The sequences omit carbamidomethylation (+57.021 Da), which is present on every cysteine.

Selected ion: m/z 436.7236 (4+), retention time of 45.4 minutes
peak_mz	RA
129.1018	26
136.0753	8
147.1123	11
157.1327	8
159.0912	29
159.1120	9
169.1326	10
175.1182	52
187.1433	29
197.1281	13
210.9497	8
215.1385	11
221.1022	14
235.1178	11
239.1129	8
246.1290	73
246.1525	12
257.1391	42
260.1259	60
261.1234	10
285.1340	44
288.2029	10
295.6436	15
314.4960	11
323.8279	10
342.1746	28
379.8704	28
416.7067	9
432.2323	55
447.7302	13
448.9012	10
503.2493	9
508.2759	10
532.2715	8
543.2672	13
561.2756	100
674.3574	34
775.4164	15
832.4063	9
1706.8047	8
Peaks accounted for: 175.1182 (y1 +R), 246.1525 (y2 +A), 432.2323 (y3 +W), 561.2756 (y4 +E), 674.3574 (y5 +I), 285.1340 (b2 +HF), 260.1259 (b4++ +PH), 295.6436 (b5++ +A), 832.4063 (b7 +IE), 416.7067 (b7++), 323.8279 (b8+++ +H), 543.2672 (y4-H2O), 447.7302 (y7-H2O++), 257.1391 (a2), 187.1433 (int TI-CO), 197.1281 (int TI-H2O), 215.1385 (int TI), 221.1022 (int HT-H2O), 235.1178 (int PH), 239.1129 (int HT), 159.0912 (W immonium)
Hits: {"HFPHAIEHTIEWAR": "99%"}
Mods: none
Share of listed intensity explained: 66%
Backbone bonds with an ion: 10 of 13
Species: Toxoplasma gondii
Observed mass: 1742.865 Da
Order taken from the database: H1-F2, P3-H4, I6-E7

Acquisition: The origin of the sample is Toxoplasma gondii GT1. Proteolysis: trypsin. Mass spectrometer used: Q Exactive Plus.